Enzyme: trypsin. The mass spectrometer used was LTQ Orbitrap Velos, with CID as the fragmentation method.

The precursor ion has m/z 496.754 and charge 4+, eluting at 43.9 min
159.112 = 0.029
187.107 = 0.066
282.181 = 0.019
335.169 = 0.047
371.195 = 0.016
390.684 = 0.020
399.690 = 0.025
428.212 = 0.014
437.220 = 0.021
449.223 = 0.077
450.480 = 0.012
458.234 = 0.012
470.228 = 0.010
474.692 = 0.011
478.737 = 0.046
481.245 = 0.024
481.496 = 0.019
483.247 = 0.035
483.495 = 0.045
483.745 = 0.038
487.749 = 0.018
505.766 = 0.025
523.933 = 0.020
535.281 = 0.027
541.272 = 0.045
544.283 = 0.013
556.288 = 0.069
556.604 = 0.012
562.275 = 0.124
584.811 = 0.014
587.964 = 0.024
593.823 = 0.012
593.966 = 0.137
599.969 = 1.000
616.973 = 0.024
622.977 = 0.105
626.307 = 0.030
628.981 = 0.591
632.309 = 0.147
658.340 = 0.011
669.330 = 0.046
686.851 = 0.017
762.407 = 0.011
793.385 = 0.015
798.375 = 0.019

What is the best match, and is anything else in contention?
VSIDKDNTTIVEGAGEHAK
Confidence in the match: confident

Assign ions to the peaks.
y5	541.272
y7	669.330
y7^2	335.169
y8	798.375
y8^2	399.690
y9^2	449.223
y10^2	505.766
y11^2	556.288
y11^3	371.195
y15^3	523.933
y16^3	562.275
y17^3	599.969
y18^3	628.981
b2	187.107
b6	658.340
b8^2	437.220
b10^2	544.283
b11^2	593.823
b13^2	686.851
y8-18^2	390.684
b3-18	282.181
b8-18^2	428.212
b9-18^2	478.737
b10-18^2	535.281
b11-18^2	584.811
a2	159.112

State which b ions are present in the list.
b2, b6, b8, b10, b11 and b13.

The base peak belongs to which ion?
m/z 599.969 corresponds to y17^3, i.e. the last 17 residues (IDKDNTTIVEGAGEHAK), charge 3+.

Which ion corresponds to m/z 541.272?
What appears at m/z 541.272 is y5, namely the last 5 residues (GEHAK), charge 1+.